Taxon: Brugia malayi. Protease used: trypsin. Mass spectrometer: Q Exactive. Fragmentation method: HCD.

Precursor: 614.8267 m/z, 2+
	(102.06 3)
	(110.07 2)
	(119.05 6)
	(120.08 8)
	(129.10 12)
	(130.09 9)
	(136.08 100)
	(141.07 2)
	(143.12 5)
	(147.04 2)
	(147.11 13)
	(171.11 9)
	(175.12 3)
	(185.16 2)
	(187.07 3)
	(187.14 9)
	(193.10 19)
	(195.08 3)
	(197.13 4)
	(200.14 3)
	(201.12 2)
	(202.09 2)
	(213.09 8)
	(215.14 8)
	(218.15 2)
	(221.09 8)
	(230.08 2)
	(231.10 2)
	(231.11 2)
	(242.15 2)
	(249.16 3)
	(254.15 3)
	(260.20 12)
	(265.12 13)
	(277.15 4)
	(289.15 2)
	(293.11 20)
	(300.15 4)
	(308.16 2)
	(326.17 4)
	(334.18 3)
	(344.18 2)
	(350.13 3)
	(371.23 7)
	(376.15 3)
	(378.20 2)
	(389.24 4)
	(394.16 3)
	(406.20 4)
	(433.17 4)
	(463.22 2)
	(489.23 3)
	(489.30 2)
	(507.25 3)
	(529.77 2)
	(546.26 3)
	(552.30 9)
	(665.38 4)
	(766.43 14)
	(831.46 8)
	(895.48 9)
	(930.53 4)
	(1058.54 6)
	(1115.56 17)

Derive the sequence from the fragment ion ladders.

The precursor ion at m/z 614.8267 carries charge 2+, so its neutral mass is 1227.639 Da.

y series, read from the C-terminus, beginning at water plus a proton (19.018):
y1 147.11: +128.09 = K
y2 260.20: +113.09 = L/I
y3 389.24: +129.04 = E
y4 552.30: +163.06 = Y
y5 665.38: +113.08 = L/I
y6 766.43: +101.05 = T
y7 895.48: +129.05 = E
y8 1058.54: +163.06 = Y
y9 1115.56: +57.02 = G
Subtract the last y ion from the whole peptide (MH+): 113.09 = L/I

b ions in order from the N-terminus, measured from a proton (1.007):
b2 171.11: +170.10 = possibly A + V, or G + L/I
b3 334.18: +163.07 = Y
b4 463.22: +129.04 = E

The spectrum is assigned to IGYETIYEIK, calculated mass 1227.639 Da. The ladders do not distinguish L from I.

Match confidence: near certain
Annotation: [(102.06, "Imm-E"), (129.10, "y1-H2O"), (130.09, "y1-NH3"), (136.08, "Imm-Y"), (143.12, "a2"), (147.11, "y1"), (171.11, "b2"), (187.14, "internal TI-CO"), (193.10, "internal GY-CO"), (197.13, "internal TI-H2O"), (213.09, "internal ET-H2O"), (215.14, "internal TI"), (221.09, "internal GY"), (231.10, "internal ET"), (249.16, "internal IY-CO"), (260.20, "y2"), (265.12, "internal YE-CO"), (277.15, "internal IY"), (293.11, "internal YE"), (326.17, "internal ETI-H2O"), (334.18, "b3"), (344.18, "internal ETI"), (350.13, "internal GYE"), (371.23, "y3-H2O"), (376.15, "internal YET-H2O"), (378.20, "internal TIY"), (389.24, "y3"), (394.16, "internal YET"), (406.20, "internal IYE"), (463.22, "b4"), (507.25, "internal YETI"), (529.77, "y8++"), (546.26, "b5-H2O"), (552.30, "y4"), (665.38, "y5"), (766.43, "y6"), (895.48, "y7"), (1058.54, "y8"), (1115.56, "y9")]